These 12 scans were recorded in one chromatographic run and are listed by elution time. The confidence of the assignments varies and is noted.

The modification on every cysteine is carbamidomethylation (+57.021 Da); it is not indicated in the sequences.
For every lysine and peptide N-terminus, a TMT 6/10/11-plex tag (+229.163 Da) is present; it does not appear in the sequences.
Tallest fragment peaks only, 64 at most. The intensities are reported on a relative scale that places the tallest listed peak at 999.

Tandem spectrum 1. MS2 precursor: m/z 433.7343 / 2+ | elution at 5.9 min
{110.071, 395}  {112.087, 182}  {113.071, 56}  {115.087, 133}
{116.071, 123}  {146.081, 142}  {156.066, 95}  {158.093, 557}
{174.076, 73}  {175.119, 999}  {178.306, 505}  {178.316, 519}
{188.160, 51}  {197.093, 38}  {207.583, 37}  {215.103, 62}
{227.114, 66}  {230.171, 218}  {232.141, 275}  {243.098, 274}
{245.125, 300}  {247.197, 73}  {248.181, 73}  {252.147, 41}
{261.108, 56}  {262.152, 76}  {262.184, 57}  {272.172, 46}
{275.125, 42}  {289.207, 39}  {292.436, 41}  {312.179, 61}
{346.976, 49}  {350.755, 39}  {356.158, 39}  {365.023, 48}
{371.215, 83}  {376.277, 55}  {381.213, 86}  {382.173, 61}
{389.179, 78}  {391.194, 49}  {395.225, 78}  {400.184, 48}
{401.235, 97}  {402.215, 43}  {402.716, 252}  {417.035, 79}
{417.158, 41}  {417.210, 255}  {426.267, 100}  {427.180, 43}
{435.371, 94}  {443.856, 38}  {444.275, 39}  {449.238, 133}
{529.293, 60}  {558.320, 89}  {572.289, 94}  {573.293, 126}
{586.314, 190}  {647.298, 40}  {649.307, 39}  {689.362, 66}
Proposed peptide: unassigned

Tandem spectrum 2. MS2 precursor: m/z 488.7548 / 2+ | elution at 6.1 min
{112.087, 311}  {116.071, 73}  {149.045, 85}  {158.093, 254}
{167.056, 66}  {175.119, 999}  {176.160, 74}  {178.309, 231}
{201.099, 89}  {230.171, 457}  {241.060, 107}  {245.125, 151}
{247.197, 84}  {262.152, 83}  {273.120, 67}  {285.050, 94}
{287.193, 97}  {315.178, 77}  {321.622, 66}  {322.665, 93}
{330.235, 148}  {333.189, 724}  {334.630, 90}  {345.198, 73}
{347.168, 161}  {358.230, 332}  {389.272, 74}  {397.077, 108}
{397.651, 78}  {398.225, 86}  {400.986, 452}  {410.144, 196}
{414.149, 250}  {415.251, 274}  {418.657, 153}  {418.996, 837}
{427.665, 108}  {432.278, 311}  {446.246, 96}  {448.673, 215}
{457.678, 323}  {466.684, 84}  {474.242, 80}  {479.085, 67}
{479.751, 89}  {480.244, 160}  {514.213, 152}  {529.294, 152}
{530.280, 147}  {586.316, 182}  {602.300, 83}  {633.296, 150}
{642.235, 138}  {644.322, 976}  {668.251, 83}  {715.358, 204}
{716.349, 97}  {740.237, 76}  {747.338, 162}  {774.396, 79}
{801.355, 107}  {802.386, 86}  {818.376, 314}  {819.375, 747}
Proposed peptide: GQNDASR (favoured, 80%)
Assigned peaks:
* 112.087 = immonium R-17
* 158.093 = y1-17
* 175.119 = y1
* 230.171 = tag ion
* 245.125 = y2-17
* 262.152 = y2
* 273.120 = y5-17^2
* 287.193 = b1
* 315.178 = y3-18
* 333.189 = y3
* 398.225 = b2-17
* 415.251 = b2
* 479.751 = parent-18^2
* 480.244 = parent-17^2
* 529.294 = b3
* 644.322 = b4
* 715.358 = b5
* 774.396 = a6
* 802.386 = b6

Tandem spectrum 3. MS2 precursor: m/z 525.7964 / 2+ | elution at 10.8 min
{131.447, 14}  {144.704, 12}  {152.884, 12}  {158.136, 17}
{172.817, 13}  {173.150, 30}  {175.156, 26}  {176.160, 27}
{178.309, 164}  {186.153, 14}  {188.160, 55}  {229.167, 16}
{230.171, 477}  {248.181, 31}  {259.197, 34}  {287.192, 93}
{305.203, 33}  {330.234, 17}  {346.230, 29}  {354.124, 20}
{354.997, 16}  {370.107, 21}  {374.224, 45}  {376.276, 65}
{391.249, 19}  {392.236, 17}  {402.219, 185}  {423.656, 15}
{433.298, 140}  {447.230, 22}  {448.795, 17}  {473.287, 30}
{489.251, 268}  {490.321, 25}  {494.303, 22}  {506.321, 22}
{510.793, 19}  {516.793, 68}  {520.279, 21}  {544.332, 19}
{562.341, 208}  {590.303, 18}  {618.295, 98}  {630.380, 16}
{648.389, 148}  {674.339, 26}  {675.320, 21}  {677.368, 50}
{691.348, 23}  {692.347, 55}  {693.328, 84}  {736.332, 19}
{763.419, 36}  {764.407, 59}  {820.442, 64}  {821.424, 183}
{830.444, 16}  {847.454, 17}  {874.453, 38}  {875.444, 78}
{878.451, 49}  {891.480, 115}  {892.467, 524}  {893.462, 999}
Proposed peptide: GCGGGGK (uncertain, 50%)
Assigned peaks:
* 230.171 = tag ion
* 259.197 = a1
* 287.192 = b1
* 376.276 = y1
* 433.298 = y2
* 447.230 = b2
* 473.287 = y3-17
* 490.321 = y3
* 516.793 = parent-18^2
* 618.295 = b5
* 675.320 = b6
* 764.407 = y6

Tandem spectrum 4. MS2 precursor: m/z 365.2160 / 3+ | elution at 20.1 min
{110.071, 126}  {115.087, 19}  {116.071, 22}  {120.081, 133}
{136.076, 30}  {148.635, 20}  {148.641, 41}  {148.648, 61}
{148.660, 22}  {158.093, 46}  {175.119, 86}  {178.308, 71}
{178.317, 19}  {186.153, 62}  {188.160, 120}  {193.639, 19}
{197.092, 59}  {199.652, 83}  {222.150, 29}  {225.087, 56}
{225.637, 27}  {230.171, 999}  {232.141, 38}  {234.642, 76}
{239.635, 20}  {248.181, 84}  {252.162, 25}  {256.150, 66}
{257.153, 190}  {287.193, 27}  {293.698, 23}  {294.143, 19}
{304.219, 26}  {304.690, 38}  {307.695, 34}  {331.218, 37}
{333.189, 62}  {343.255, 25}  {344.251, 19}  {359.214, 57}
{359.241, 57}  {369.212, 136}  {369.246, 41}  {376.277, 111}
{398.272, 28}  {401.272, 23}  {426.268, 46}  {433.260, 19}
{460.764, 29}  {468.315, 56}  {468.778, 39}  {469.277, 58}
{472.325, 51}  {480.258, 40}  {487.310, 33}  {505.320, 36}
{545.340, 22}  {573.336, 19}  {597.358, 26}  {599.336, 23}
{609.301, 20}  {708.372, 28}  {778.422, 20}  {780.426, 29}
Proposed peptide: RVEFTGR (probable, 95%)
Modifications: only the fixed ones; Precursor mass error: +1.7 ppm
Assigned peaks:
* 120.081 = immonium F
* 158.093 = y1-17
* 175.119 = y1
* 193.639 = b1^2
* 230.171 = tag ion
* 232.141 = y2
* 307.695 = b3^2
* 333.189 = y3
* 359.214 = parent-18^3
* 468.315 = b2-17
* 480.258 = y4
* 597.358 = b3-17
* 609.301 = y5
* 708.372 = y6

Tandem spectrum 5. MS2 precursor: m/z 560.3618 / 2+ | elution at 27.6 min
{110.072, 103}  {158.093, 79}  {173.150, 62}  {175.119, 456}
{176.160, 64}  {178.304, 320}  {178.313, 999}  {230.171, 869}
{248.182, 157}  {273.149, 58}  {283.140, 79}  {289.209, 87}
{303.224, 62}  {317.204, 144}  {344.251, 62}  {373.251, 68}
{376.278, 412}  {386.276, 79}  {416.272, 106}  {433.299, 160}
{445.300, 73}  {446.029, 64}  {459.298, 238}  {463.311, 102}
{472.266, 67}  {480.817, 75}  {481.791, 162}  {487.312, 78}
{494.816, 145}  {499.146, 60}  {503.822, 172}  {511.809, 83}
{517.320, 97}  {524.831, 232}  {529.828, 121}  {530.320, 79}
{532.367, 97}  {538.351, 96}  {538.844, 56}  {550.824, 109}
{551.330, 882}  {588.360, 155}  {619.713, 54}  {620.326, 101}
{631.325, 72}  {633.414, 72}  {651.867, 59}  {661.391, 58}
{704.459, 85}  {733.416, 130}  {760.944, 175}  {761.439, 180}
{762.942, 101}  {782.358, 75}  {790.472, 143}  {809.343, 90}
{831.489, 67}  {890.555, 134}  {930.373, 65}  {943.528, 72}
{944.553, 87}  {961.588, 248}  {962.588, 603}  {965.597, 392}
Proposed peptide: SVATVGK (probable, 85%)
Modifications: only the fixed ones; Precursor mass error: +2.3 ppm
Assigned peaks:
* 230.171 = tag ion
* 289.209 = a1
* 317.204 = b1
* 376.278 = y1
* 416.272 = b2
* 433.299 = y2
* 487.312 = b3
* 532.367 = y3
* 588.360 = b4
* 633.414 = y4
* 704.459 = y5

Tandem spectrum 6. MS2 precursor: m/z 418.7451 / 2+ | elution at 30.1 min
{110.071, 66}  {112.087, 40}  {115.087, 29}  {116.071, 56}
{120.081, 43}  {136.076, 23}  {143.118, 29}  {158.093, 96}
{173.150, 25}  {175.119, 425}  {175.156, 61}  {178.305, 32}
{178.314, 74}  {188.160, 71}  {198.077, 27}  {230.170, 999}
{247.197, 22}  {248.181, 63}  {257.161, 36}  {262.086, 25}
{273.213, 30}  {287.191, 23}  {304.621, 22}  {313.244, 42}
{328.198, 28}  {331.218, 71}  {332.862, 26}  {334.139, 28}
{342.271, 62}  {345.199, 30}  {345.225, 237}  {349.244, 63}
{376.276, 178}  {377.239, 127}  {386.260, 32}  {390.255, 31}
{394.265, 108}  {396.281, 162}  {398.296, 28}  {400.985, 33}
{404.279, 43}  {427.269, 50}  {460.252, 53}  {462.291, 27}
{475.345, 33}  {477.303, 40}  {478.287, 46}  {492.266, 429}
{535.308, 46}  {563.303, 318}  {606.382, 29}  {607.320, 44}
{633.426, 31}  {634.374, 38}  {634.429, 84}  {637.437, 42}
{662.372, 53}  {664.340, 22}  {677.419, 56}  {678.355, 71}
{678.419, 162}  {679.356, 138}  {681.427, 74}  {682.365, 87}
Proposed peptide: unidentified

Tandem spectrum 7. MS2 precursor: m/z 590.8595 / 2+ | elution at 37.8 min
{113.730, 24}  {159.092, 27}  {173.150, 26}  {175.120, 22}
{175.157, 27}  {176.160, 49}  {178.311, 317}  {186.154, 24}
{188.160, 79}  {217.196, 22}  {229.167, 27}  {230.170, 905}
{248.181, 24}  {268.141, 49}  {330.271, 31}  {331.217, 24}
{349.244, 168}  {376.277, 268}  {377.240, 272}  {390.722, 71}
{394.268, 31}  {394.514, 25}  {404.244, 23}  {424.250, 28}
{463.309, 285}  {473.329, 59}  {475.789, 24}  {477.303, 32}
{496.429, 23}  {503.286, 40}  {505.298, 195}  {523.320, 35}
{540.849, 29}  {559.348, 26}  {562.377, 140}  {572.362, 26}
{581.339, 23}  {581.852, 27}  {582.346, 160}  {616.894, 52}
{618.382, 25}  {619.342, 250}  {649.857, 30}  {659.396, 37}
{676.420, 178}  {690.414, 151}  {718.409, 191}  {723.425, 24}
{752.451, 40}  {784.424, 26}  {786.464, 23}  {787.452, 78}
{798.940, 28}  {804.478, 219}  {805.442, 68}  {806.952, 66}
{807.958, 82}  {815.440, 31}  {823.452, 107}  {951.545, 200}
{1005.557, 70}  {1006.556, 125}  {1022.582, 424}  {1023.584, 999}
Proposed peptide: AGFNVSK (outside chance, 30%)
Assigned peaks:
* 230.170 = tag ion
* 376.277 = y1
* 463.309 = y2
* 477.303 = a3
* 505.298 = b3
* 562.377 = y3
* 581.852 = parent-18^2
* 582.346 = parent-17^2
* 619.342 = b4
* 659.396 = y4-17
* 676.420 = y4
* 690.414 = a5
* 718.409 = b5
* 805.442 = b6

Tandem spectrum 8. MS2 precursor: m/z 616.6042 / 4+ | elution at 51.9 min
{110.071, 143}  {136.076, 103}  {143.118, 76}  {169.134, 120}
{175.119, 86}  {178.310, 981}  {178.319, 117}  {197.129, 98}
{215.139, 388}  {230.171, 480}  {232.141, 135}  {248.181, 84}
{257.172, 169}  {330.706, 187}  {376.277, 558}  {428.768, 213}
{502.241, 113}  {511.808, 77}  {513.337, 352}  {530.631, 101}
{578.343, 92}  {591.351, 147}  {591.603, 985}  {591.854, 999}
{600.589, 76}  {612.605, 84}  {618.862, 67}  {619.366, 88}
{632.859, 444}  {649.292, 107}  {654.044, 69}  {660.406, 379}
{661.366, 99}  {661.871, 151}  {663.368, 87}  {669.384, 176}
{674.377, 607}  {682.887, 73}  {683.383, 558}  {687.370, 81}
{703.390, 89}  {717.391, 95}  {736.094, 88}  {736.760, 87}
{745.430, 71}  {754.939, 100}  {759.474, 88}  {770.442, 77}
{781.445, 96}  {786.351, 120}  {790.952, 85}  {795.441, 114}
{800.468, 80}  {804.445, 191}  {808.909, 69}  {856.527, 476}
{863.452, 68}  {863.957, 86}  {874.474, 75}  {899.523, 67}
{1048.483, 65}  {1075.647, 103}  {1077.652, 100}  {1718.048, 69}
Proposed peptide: unknown

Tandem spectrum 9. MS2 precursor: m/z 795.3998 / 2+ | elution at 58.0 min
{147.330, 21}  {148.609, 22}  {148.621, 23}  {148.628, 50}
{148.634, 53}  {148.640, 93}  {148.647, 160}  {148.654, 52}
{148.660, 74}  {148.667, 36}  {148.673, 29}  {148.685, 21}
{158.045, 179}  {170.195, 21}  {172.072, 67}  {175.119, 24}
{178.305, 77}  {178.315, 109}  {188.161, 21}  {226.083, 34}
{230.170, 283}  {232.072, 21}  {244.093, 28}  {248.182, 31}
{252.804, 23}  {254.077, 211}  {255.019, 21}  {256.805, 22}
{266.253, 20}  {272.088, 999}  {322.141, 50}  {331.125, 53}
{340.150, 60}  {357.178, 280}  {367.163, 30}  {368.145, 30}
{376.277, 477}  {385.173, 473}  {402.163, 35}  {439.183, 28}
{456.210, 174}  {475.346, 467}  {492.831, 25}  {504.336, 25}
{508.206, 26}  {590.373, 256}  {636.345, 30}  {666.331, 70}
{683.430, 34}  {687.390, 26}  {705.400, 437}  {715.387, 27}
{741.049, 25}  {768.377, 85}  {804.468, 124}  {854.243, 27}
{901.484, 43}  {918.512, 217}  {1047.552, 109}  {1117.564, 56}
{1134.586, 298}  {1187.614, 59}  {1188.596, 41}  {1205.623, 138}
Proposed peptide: no peptide assigned

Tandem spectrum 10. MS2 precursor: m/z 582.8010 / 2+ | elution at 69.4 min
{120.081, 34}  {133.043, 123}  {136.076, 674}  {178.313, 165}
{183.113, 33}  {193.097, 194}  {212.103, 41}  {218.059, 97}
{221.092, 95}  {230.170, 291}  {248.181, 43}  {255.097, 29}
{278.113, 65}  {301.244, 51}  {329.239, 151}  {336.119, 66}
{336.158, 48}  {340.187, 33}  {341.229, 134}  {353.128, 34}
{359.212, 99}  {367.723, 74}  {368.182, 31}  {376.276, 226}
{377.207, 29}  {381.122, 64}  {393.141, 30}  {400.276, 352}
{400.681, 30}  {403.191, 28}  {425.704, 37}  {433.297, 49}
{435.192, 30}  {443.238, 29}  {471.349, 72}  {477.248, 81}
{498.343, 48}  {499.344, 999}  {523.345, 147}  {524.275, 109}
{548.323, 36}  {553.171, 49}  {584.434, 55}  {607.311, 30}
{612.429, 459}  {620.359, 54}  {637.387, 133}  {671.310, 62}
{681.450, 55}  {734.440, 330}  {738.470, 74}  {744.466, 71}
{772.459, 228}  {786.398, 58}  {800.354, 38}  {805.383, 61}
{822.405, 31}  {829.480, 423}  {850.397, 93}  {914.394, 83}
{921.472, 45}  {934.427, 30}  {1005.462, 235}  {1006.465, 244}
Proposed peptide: unidentified
Part of the spectrum fits: M[Oxidation]FM[Oxidation]ENVPNFK (3+), giving y1 376.276, y2 523.345, b2 524.275, y3 637.387, b3 671.310, y4 734.440, b4 800.354, b5 914.394

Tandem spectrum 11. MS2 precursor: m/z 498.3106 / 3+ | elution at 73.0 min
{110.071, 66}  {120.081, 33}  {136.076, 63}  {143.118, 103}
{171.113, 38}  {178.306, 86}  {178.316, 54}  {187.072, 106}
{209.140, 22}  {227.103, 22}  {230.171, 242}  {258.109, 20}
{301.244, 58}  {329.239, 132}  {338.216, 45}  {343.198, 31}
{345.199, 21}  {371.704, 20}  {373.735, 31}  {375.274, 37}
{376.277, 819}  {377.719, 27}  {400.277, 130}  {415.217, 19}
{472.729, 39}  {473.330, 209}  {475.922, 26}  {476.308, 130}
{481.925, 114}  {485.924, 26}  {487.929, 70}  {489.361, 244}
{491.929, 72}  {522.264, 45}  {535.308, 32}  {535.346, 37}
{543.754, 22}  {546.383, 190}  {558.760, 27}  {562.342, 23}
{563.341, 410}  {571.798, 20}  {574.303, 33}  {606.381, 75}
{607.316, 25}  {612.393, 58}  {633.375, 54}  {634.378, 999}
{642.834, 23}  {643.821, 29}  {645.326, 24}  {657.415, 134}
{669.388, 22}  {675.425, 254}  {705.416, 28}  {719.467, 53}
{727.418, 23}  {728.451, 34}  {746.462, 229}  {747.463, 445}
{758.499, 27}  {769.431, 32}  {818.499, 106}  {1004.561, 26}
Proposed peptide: AYLAVAADLK (outside chance, 30%)
Assigned peaks:
* 136.076 = immonium Y
* 230.171 = tag ion
* 258.109 = int. AAD
* 338.216 = y4^2
* 373.735 = y5^2
* 376.277 = y1
* 489.361 = y2
* 657.415 = y4-18
* 675.425 = y4
* 719.467 = a5
* 728.451 = y5-18
* 746.462 = y5
* 747.463 = b5
* 818.499 = b6
* 1004.561 = b8

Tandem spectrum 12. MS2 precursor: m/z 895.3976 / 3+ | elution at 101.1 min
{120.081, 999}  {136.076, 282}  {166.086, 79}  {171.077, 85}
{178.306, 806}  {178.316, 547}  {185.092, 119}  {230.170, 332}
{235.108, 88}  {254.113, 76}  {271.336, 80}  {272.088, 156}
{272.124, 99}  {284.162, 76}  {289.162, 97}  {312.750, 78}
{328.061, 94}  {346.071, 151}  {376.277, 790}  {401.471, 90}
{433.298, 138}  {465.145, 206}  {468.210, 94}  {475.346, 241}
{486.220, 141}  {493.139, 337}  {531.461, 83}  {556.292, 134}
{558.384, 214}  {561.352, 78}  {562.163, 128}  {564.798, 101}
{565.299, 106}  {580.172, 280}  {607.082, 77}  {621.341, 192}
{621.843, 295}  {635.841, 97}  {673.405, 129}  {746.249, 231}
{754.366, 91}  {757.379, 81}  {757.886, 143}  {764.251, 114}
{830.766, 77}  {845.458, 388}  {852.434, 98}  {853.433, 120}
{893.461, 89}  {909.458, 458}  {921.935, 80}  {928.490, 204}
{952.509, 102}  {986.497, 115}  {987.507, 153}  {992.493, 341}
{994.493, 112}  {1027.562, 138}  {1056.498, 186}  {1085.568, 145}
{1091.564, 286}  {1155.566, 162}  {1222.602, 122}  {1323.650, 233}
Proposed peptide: none found

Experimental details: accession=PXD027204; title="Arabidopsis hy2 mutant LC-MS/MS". The sample under study is from Arabidopsis thaliana. Sample conditions: strain: Col-4; material: seedlings; genotype: wild type; medium: half-strength Murashige and Skoog, 1% sucrose, agar; fraction: 5. Digestion enzyme: trypsin. The instrument in this experiment was Orbitrap Fusion Lumos; ions were fragmented by HCD.